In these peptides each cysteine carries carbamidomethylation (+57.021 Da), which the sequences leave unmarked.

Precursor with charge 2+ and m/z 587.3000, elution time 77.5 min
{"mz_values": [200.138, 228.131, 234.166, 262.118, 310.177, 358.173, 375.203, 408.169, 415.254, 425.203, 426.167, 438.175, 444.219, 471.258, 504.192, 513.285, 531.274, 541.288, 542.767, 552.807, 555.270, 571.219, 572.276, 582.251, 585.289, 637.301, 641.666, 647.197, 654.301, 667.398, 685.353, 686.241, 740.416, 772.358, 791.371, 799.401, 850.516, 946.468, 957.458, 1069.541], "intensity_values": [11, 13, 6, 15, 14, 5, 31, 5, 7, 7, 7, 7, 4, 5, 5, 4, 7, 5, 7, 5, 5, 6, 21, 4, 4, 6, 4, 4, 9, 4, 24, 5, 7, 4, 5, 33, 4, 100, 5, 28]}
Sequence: NIFNIFDYK, 0.99
Precursor mass error: -1.0 ppm
Share of listed intensity explained: 60%
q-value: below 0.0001
Species: Flavobacterium johnsoniae
Observed mass: 1172.585 Da
What each peak is: 200.138 = a(2), 262.118 = internal-FN, 310.177 = y(2), 358.173 = b(3)-NH3, 375.203 = b(3), 425.203 = y(3), 426.167 = internal-FDY, 572.276 = y(4), 685.353 = y(5), 799.401 = y(6), 946.468 = y(7)

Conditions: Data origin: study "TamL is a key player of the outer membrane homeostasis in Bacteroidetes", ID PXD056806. Sample organism: Flavobacterium johnsoniae. Recorded for this sample: medium: CYE medium. The digest was prepared with trypsin. The peptides were measured on timsTOF Pro.